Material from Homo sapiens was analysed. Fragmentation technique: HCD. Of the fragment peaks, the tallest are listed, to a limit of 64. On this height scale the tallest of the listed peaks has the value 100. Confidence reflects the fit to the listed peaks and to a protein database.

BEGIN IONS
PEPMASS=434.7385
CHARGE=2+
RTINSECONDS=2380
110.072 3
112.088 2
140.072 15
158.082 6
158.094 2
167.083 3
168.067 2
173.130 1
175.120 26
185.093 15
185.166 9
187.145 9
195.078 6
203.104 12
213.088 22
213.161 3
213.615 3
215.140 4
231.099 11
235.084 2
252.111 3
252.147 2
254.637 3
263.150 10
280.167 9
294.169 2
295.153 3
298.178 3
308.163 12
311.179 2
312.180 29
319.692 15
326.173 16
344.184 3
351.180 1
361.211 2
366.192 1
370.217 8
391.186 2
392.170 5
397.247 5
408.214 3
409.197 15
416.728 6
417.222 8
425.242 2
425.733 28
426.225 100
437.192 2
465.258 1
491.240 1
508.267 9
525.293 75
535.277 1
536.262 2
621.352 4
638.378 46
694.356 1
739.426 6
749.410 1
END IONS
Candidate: ETLVNHR
Chance of being right: 99%
Error: +7.1 ppm; Matched intensity: 81%; Backbone bonds with an ion: 6 of 6; From protein: Sorting nexin-1 (SNX1, Q13596); Protein's organism: Homo sapiens; Order not shown by the fragments: none
Peak labels: 175.120 [y1], 312.180 [y2], 426.225 [y3], 525.293 [y4], 263.150 [y4++], 638.378 [y5], 319.692 [y5++], 739.426 [y6], 370.217 [y6++], 231.099 [b2], 344.184 [b3], 694.356 [b6], 158.094 [y1-NH3], 294.169 [y2-H2O], 295.153 [y2-NH3], 408.214 [y3-H2O], 409.197 [y3-NH3], 508.267 [y4-NH3], 254.637 [y4-NH3++], 621.352 [y5-NH3], 311.179 [y5-NH3++], 361.211 [y6-H2O++], 213.088 [b2-H2O], 326.173 [b3-H2O], 425.242 [b4-H2O], 203.104 [a2], 425.733 [p-H2O++], 185.166 [internal LV-CO], 187.145 [internal TL-CO], 213.161 [internal LV], 215.140 [internal TL], 252.111 [internal NH], 351.180 [internal VNH], 110.072 [Imm-H], 112.088 [Imm-R-NH3]